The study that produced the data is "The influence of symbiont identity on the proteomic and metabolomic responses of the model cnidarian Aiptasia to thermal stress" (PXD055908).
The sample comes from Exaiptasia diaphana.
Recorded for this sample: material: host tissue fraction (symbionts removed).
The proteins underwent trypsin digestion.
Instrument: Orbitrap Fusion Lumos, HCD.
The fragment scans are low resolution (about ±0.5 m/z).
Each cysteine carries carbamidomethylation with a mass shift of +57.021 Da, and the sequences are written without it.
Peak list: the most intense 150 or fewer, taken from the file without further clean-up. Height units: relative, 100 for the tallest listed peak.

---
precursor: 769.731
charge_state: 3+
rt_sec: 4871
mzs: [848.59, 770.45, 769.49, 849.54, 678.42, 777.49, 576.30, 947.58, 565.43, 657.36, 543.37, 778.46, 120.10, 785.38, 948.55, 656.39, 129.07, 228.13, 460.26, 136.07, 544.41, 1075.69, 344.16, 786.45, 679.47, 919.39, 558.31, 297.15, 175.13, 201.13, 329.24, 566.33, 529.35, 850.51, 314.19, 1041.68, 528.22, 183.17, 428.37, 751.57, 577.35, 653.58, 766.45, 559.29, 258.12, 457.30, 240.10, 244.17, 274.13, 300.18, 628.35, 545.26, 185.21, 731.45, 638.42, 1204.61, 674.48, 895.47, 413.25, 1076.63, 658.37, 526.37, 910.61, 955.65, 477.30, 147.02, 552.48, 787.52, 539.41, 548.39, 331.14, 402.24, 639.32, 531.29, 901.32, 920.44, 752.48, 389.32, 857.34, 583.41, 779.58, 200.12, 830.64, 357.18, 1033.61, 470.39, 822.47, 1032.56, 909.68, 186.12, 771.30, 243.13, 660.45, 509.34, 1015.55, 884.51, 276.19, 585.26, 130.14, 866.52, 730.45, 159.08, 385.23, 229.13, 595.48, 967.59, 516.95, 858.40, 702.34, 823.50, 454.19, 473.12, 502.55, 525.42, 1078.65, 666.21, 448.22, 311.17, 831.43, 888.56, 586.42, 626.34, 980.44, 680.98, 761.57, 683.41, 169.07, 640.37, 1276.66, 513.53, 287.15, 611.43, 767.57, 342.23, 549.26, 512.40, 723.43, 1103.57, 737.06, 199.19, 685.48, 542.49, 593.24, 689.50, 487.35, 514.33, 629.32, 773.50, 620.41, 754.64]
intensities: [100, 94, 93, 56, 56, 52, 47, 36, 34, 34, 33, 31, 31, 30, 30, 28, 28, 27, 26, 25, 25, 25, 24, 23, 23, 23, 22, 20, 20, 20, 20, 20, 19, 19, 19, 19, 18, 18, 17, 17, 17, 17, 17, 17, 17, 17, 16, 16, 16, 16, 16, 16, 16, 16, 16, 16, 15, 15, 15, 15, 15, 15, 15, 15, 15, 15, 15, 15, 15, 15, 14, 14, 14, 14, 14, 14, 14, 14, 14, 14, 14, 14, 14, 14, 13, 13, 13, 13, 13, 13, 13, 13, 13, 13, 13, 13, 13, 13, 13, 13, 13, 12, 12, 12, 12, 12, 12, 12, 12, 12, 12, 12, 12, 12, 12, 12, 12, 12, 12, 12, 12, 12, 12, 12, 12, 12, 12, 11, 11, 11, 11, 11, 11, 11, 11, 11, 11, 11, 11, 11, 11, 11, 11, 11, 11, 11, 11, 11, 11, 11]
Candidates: {"QGQYVPMDIAEQVAVIYAGVR": "99%"}
Elemental formula: C103H163N27O31S | Theoretical neutral mass: 2306.1729 Da | Matched intensity: 32% | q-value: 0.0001 | Protein: ATP synthase subunit alpha (A0A913X1G2) | Location: 475-495 | Observed mass: 2306.171 Da
Fragment matches: y1 +R (175.13); y2 +V (274.13); y3 +G (331.14); y4 +A (402.24); y5 +Y (565.43); y6 +I (678.42); y7 +V (777.49); y8 +A (848.59); y9 +V (947.58); y10 +Q (1075.69); y11 +E (1204.61); y12++ +A (638.42); y16++ (866.52); b3 +QGQ (314.19); b4 +Y (477.30); b5 +V (576.30); b8 +PMD (919.39); b9 +I (1032.56); b10 +A (1103.57); b10++ (552.48); b12++ +EQ (680.98); b13++ +V (730.45); y4-NH3 (385.23); y6-H2O (660.45); b2-NH3 (169.07); b3-NH3 (297.15); b5-H2O (558.31); b10-H2O++ (543.37); imm. Y (136.07); b5 M+1 (577.35); y6 M+1 (679.47); y7 M+1 (778.46); y8 M+1 (849.54); b8 M+1 (920.44); y10 M+1 (1076.63)